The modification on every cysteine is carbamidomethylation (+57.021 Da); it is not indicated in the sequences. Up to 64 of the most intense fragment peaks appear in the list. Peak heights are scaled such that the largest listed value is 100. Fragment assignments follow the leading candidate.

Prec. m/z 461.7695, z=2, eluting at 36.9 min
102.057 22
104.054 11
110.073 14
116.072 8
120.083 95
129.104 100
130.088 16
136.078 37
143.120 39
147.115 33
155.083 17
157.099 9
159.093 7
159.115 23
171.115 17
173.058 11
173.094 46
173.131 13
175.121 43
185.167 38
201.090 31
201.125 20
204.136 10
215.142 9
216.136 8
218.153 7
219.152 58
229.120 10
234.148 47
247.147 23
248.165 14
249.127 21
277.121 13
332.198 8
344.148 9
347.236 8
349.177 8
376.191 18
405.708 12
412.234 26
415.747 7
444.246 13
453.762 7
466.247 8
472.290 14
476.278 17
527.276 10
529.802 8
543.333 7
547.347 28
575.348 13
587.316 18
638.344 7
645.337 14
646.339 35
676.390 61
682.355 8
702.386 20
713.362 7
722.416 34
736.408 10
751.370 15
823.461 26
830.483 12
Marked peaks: 175.121 -> y1, 547.347 -> y4, 676.390 -> y5, 823.461 -> y6, 412.234 -> y6^2, 247.147 -> b2, 376.191 -> b3, 219.152 -> a2, 102.057 -> immonium E, 104.054 -> immonium M, 120.083 -> immonium F
Match: VFEMIKR [moderate]
Precursor neutral mass: 921.524 Da

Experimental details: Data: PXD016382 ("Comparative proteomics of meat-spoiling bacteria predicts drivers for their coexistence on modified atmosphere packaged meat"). The sample: material: bacterial cells; medium: meat simulation medium; time: exponential growth phase. Digested with trypsin. Measured on Q Exactive HF-X (HCD).